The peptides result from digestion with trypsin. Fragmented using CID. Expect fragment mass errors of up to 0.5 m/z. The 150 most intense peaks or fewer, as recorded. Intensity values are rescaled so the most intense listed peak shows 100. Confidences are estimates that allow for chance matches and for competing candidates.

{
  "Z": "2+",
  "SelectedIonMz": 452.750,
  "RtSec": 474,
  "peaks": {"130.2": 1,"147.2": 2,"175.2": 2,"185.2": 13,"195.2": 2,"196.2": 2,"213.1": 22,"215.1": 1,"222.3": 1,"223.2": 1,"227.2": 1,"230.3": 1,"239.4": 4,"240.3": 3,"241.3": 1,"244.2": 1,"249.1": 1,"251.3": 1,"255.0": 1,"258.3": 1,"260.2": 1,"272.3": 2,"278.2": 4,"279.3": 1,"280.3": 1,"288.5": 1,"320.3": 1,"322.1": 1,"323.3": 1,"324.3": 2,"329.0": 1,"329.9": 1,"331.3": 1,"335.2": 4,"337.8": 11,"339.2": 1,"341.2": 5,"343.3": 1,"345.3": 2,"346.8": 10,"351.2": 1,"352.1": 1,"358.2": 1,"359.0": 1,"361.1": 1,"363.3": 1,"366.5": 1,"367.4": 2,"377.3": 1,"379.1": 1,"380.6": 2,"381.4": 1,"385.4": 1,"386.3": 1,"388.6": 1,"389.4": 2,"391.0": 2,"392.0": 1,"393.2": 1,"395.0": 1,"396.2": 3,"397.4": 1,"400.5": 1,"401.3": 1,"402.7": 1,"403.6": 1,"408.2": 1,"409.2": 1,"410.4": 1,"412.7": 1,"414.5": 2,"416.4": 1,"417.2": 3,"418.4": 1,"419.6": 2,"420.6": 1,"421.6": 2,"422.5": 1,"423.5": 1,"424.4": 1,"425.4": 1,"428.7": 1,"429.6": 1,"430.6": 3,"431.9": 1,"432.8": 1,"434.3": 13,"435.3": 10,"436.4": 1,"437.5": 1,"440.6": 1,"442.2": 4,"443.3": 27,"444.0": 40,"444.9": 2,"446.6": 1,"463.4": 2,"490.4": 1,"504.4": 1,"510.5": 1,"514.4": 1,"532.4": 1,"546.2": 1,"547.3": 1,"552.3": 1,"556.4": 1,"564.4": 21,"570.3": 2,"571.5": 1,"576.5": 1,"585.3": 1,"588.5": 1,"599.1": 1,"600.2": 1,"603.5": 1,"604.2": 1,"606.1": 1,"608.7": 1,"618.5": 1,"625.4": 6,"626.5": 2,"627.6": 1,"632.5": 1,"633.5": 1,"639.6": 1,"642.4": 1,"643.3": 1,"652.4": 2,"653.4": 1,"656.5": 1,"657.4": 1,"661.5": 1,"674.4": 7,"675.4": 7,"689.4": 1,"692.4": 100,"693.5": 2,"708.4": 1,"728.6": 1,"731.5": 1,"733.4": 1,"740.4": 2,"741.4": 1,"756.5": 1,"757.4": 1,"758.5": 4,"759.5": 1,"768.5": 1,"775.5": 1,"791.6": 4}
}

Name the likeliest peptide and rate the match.
1. IVQTQGMK [99%]

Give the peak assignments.
y1	147.2
y2	278.2
y3	335.2
y5	564.4
y6	692.4
y6^2	346.8
y7^2	396.2
b2	213.1
b3	341.2
b4	442.2
b7	758.5
y6-H2O	674.4
y6-NH3	675.4
y6-H2O^2	337.8
b7-H2O	740.4
a2	185.2
parent-H2O^2	444.0
y6 isotope	693.5
b7-H2O isotope	741.4
b7 isotope	759.5

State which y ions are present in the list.
y1, y2, y3, y5, y6 and y7.

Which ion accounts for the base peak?
The peak at m/z 692.4 comes from y6, that is, the last 6 residues (QTQGMK), charge 1+.